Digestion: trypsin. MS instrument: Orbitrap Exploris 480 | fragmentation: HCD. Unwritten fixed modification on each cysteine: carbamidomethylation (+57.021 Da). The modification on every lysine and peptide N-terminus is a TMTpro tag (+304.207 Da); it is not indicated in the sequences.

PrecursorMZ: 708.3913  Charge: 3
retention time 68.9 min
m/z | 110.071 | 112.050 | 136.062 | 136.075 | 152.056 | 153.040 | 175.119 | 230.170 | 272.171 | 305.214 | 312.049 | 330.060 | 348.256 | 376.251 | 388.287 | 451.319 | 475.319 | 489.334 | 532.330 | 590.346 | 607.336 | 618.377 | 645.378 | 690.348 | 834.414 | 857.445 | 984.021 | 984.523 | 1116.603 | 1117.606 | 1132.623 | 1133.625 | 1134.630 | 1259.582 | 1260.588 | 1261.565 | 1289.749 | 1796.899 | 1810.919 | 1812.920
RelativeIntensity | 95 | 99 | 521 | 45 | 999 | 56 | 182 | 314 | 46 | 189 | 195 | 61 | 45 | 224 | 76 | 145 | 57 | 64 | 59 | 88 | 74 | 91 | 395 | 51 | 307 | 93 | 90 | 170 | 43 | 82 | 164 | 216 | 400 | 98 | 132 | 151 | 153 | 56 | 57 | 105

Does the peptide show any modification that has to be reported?
No, none to report.

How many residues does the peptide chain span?
It contains 13 residues.

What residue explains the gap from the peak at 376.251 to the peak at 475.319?
The match is valine (V): gap 99.068, residue mass 99.068.

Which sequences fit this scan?
AVDEDPENQTLRK (secure, 99%)

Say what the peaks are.
| m/z | ion |
|---|---|
| 305.214 | intact tag |
| 348.256 | a1 |
| 376.251 | b1 |
| 451.319 | y1 |
| 475.319 | b2 |
| 532.330 | y6^2+ |
| 590.346 | b3 |
| 645.378 | y8^2+ |
| 834.414 | b5 |
| 1289.749 | y8 |

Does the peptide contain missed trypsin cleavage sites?
Cleavage was missed after R12, for a total of 1.

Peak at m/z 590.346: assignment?
The annotation at m/z 590.346 is b3, which stands for the first 3 residues (AVD), charge 1+.

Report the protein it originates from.
Kinesin-associated protein 3 (KIFAP3, Q92845), residues 247 to 259.